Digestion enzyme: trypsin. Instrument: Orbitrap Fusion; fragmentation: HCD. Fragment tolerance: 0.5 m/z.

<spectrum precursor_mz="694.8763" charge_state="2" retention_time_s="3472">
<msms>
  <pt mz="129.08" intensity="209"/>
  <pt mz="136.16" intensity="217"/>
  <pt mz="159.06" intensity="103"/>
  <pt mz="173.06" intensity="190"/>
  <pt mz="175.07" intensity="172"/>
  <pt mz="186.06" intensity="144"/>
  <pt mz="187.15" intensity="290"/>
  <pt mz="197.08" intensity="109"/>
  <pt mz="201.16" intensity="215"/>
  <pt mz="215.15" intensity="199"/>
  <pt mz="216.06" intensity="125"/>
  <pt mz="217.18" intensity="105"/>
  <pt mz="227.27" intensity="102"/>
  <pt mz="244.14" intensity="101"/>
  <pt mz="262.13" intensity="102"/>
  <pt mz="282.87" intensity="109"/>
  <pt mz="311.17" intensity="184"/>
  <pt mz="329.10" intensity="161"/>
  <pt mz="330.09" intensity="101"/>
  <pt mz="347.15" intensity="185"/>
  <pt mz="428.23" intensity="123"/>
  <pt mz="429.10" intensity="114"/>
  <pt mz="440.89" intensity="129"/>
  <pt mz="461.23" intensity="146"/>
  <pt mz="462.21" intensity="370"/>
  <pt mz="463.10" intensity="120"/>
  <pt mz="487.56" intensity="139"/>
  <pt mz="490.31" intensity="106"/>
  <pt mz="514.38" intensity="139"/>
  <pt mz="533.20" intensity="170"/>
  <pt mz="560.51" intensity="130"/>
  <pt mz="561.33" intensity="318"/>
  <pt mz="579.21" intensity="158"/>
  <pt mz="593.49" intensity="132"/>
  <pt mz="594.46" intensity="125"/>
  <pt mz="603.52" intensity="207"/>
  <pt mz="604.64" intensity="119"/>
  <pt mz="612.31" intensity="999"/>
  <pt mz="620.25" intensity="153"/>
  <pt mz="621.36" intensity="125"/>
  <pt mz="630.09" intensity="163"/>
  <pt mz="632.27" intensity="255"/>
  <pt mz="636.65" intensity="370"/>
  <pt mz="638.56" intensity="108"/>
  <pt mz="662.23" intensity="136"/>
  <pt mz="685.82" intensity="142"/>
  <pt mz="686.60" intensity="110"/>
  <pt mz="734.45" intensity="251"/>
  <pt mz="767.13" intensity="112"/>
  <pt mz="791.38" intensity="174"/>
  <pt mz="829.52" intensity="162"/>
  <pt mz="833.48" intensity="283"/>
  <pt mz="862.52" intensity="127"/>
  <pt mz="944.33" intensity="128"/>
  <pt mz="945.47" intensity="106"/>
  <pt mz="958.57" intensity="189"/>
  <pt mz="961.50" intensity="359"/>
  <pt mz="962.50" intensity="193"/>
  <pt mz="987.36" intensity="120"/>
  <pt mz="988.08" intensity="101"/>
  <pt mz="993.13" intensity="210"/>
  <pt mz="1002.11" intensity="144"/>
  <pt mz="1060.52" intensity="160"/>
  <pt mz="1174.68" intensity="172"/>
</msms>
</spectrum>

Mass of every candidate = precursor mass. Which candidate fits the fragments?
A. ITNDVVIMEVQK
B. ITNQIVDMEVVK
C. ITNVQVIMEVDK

C.

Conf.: firm
Assignments: {"961.50": "y8", "187.15": "a2", "833.48": "y7", "734.45": "y6", "129.08": "y1-H2O", "215.15": "b2", "962.50": "y8 isotope", "311.17": "b3-H2O", "1174.68": "y10", "329.10": "b3", "1060.52": "y9", "685.82": "precursor-H2O^2+", "621.36": "y5", "428.23": "b4", "197.08": "b2-H2O", "638.56": "y11^2+", "490.31": "y4", "262.13": "y2", "244.14": "y2-H2O"}